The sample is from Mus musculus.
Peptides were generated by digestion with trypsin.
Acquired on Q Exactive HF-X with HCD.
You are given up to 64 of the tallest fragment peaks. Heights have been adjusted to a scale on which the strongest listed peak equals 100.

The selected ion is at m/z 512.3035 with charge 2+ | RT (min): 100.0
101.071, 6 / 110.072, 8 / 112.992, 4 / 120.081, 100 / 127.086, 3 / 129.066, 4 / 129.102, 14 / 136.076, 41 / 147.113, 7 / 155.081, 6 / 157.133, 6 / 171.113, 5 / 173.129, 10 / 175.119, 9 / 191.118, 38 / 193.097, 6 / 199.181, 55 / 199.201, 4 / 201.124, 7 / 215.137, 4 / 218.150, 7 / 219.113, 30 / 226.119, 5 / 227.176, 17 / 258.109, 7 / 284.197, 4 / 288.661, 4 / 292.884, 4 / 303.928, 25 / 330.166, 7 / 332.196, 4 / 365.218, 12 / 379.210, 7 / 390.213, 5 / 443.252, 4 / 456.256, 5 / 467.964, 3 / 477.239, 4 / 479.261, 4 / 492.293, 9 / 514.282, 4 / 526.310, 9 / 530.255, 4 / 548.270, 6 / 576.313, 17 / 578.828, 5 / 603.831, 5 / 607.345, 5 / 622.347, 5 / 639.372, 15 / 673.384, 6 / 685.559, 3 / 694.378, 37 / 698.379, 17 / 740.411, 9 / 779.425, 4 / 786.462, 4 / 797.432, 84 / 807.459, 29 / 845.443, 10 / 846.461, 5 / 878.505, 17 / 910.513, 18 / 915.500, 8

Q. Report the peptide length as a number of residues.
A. The peptide has 9 residues.

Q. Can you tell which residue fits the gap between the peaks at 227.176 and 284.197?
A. gap=57.021; residue=glycine (G); residue mass=57.021

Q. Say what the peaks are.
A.
- y_1 +R, 175.12
- y_3 +FG, 379.21
- y_4 +L, 492.29
- y_6 +TF, 740.41
- y_7 +G, 797.43
- y_8 +L, 910.51
- b_2 +IL, 227.18
- b_3 +G, 284.20
- y_7-H2O, 779.43
- y_7-H2O++, 390.21
- a_2, 199.18
- LG internal, 171.11
- imm(F), 120.08

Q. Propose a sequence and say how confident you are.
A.
- ILGTFLFGR (prob. 99%)
Probable co-eluting peptide: FAISELFAK, 2+, precursor 513.29. Ions: y_1 147.11, y_2 218.15, b_2 219.11, b_3 332.20, y_3 365.22, b_5 548.27, y_5 607.35, y_6 694.38, y_7 807.46, y_8 878.51